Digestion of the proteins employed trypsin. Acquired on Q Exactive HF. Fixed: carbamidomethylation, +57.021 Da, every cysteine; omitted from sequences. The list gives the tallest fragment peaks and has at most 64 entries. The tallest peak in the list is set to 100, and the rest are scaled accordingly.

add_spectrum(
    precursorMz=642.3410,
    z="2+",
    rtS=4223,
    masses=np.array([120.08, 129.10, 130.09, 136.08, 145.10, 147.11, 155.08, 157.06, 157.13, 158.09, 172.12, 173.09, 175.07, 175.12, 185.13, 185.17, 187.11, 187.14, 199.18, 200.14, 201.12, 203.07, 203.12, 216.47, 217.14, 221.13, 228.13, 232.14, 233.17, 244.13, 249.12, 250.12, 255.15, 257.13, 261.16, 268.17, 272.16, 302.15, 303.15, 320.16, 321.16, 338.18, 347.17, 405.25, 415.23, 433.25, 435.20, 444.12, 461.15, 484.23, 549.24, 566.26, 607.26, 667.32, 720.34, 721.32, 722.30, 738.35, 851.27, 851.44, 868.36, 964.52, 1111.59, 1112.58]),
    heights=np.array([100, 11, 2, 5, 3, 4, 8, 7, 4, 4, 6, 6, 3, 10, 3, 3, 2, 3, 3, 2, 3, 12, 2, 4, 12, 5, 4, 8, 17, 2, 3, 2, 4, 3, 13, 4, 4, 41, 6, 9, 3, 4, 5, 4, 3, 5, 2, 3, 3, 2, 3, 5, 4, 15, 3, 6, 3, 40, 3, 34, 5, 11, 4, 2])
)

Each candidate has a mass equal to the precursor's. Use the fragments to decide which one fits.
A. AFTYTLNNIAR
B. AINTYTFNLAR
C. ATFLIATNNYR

Answer: C
A count of matched b and y ions gives 3 for A, 2 for B and 11 for C.

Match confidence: 99%
Ion assignments: 120.08 imm. F | 136.08 imm. Y | 145.10 a2 | 155.08 b2-H2O | 157.13 internal IA-CO | 158.09 y1-NH3 | 173.09 b2 | 175.12 y1 | 185.13 internal IA | 221.13 internal TF-CO | 233.17 internal FL-CO | 249.12 internal TF | 261.16 internal FL | 302.15 b3-H2O | 320.16 b3 | 321.16 y2-NH3 | 338.18 y2 | 405.25 a4 | 415.23 b4-H2O | 433.25 b4 | 435.20 y3-NH3 | 549.24 y4-NH3 | 566.26 y4 | 667.32 y5 | 720.34 y6-H2O | 738.35 y6 | 851.44 y7 | 964.52 y8 | 1111.59 y9